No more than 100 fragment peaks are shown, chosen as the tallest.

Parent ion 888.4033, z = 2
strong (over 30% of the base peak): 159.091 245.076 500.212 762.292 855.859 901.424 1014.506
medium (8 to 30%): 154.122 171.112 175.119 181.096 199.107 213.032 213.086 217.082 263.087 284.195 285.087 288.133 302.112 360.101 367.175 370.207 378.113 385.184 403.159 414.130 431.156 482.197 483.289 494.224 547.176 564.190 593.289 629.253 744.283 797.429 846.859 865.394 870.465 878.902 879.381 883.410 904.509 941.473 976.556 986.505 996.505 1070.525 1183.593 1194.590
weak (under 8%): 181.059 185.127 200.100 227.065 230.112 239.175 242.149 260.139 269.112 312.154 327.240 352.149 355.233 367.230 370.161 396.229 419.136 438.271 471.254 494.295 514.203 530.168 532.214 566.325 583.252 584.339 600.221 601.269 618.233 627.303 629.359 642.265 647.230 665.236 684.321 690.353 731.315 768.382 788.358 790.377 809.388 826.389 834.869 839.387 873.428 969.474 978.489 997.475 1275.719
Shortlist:
1. IGLAQTSDDLPTWDED | 0.99
Modifications: none | Error: +1.3 ppm | Intensity explained: 51% | Cleavages seen: 11 of 15 | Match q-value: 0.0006 | From protein: RING-type E3 ubiquitin transferase (CHLRE_17g696300v5, A0A2K3CNN0) | Protein's organism: Chlamydomonas reinhardtii
Interpreted peaks: {"159.091": "W immonium", "171.112": "b2", "242.149": "int. GLA", "245.076": "y2-H2O", "263.087": "y2", "284.195": "b3", "327.240": "a4", "355.233": "b4", "360.101": "y3-H2O", "367.175": "int. PTW-H2O", "370.207": "int. GLAQ", "378.113": "y3", "385.184": "int. PTW", "403.159": "int. TWD", "431.156": "int. WDE", "483.289": "b5", "500.212": "int. PTWD", "564.190": "y4", "566.325": "b6-H2O", "584.339": "b6", "629.253": "int. PTWDE", "647.230": "y5-H2O", "665.236": "y5", "744.283": "y6-H2O", "762.292": "y6", "768.382": "b8-H2O", "873.428": "a9", "883.410": "b9-H2O", "901.424": "b9", "986.505": "a10", "996.505": "b10-H2O", "997.475": "b10-NH3", "1014.506": "b10", "1194.590": "b12-H2O"}

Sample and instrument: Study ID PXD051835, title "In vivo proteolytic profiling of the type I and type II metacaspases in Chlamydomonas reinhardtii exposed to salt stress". Species of origin: Chlamydomonas reinhardtii. Digestion enzyme: trypsin. What were the spectra measured on? Q Exactive HF.